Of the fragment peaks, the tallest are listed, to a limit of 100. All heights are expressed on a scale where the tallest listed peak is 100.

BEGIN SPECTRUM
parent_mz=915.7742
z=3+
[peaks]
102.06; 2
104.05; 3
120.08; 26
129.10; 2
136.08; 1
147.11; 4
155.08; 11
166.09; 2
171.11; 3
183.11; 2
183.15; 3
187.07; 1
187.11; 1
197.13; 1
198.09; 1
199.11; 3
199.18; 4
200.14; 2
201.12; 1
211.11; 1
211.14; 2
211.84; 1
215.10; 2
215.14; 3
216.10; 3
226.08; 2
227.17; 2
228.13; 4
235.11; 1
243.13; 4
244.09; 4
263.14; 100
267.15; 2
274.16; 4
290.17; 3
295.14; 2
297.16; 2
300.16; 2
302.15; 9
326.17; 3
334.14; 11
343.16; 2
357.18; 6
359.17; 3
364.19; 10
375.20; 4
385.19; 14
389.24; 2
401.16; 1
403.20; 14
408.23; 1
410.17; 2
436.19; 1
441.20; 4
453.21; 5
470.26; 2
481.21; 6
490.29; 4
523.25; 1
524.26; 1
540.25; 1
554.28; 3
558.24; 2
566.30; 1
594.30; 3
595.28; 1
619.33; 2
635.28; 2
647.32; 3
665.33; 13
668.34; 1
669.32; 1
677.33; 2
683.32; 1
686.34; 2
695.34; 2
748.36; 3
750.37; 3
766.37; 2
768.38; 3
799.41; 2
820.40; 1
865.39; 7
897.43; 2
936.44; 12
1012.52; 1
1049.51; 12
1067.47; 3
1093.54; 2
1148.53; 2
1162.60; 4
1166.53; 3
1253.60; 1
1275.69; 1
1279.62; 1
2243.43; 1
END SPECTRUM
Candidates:
* ADFFLTADGEVLINEVNTMPGFTPF, firm
Molecular formula: C127H185N27O39S
Share of listed intensity explained: 66%
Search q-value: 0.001
Neutral mass: 2744.301 Da
Identified fragments: immonium E 102.06; immonium M 104.05; immonium F 120.08; PG internal 155.08; y1 166.09; TP-CO internal 171.11; b2 187.07; LT-H2O internal 197.13; NT-H2O internal 198.09; TP internal 199.11; LI-CO internal 199.18; IN-CO internal 200.14; LT internal 215.14; NT internal 216.10; NE-H2O internal 226.08; LI internal 227.17; IN internal 228.13; NE internal 244.09; y2 263.14; FF-CO internal 267.15; FF internal 295.14; PGF internal 302.15; b3 334.14; NEV internal 343.16; INE internal 357.18; y3 364.19; PGFT internal 403.20; FFL internal 408.23; DFF internal 410.17; a4 453.21; LINE internal 470.26; b4 481.21; a5 566.30; b5 594.30; y6-H2O 647.32; y6 665.33; b6-H2O 677.33; b6 695.34; b7 766.37; b10 1067.47; b11-H2O 1148.53; b11 1166.53; b12 1279.62

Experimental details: Organism(s): Bacillus subtilis subsp. subtilis str. 168. Sample conditions: strain: 168. Proteins were proteolysed with trypsin. Run on Q Exactive.